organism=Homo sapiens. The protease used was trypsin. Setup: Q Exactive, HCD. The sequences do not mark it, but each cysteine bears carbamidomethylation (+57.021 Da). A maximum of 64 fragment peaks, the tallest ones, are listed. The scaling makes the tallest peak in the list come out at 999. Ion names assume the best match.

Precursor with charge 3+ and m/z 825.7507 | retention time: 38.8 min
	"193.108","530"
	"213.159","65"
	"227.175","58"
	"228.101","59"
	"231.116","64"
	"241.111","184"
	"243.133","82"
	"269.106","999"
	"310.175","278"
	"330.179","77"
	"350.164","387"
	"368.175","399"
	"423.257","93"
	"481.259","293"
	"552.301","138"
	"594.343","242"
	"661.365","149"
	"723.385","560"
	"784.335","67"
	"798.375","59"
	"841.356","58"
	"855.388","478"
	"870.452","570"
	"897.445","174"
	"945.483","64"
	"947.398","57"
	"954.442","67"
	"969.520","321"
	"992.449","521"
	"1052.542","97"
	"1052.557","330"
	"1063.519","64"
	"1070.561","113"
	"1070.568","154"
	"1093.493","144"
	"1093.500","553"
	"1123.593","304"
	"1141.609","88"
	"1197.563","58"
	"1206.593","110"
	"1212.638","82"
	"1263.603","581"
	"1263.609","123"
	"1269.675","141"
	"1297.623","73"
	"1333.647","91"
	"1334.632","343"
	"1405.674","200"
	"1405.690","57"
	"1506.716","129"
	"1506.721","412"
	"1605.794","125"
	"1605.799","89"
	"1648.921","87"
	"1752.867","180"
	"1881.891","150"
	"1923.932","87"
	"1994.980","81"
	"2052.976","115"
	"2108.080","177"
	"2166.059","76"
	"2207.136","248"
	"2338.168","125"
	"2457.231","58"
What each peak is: b2 = 269.106; y11 = 1263.603; b7 = 870.452; b6 = 723.385; y9 = 1093.500; y8 = 992.449; y7 = 855.388; y14 = 1506.721; b3 = 368.175; b3-18 = 350.164; y12 = 1334.632; b9-18 = 1052.557; b8 = 969.520; b10-18 = 1123.593; b4 = 481.259; y2 = 310.175; y20 = 2207.136; b5 = 594.343; y13 = 1405.674; a2 = 241.111; y16 = 1752.867; y19 = 2108.080; b9 = 1070.568; y17 = 1881.891; b12 = 1269.675; y4 = 552.301; y21 = 2338.168; y15 = 1605.794; b19 = 2052.976; y10 = 1206.593; y3 = 423.257; b10 = 1141.609; b18 = 1923.932; internal LE = 243.133; b11 = 1212.638; y18 = 1994.980; b20 = 2166.059; internal VL = 213.159; internal MV = 231.116; y6 = 798.375; internal LL = 227.175
Hits: {"HMVLLEFVTAAGITHGMDELYK": "very high"}
Modifications: none; Chemical formula: C112H175N27O32S2; Calculated monoisotopic mass: 2474.2338 Da; Backbone bonds with an ion: 19 of 21; Protein: Green fluorescent protein (GFP, P42212); Protein's organism: Aequorea victoria; Observed mass: 2474.230 Da; Stretches of unproven order: M17-D18, Y21-K22